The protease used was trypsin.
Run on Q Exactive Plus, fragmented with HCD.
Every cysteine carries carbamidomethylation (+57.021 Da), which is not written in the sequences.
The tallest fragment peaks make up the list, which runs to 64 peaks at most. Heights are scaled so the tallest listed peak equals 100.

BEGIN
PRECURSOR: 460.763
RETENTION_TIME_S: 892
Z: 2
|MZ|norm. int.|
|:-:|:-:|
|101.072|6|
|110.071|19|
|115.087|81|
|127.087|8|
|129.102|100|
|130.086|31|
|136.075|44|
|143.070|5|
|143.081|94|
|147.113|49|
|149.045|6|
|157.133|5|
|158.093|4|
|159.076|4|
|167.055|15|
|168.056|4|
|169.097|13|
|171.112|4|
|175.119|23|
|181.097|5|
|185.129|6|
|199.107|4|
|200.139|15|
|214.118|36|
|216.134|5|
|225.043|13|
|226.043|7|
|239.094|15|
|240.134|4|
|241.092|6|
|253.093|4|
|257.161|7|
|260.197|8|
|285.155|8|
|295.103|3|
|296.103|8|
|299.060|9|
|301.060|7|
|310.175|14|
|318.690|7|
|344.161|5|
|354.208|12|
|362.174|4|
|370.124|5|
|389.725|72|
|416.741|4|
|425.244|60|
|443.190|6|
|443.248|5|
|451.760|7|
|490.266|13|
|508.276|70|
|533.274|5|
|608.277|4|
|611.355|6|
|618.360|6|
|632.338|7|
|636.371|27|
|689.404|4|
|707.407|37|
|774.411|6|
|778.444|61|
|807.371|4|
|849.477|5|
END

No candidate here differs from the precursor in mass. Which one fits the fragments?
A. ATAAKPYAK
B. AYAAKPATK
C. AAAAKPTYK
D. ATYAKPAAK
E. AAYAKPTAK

(C)
Ion matches (b and y): 4 for A, 4 for B, 16 for C, 5 for D and 7 for E.

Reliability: secure, 99%
Interpreted peaks: 115.09 a2+, 129.10 y1-H2O+, 130.09 y1-NH3+, 136.08 imm. Y, 143.08 b2+, 147.11 y1+, 171.11 internal PT-CO, 181.10 internal PT-H2O, 199.11 internal PT, 200.14 internal AK, 214.12 b3+, 257.16 a4+, 285.16 b4+, 310.18 y2+, 318.69 y5++, 354.21 y6++, 389.73 y7++, 425.24 y8++, 451.76 p-H2O++, 490.27 y4-H2O+, 508.28 y4+, 611.36 b7+, 618.36 y5-H2O+, 636.37 y5+, 707.41 y6+, 774.41 b8+, 778.44 y7+, 849.48 y8+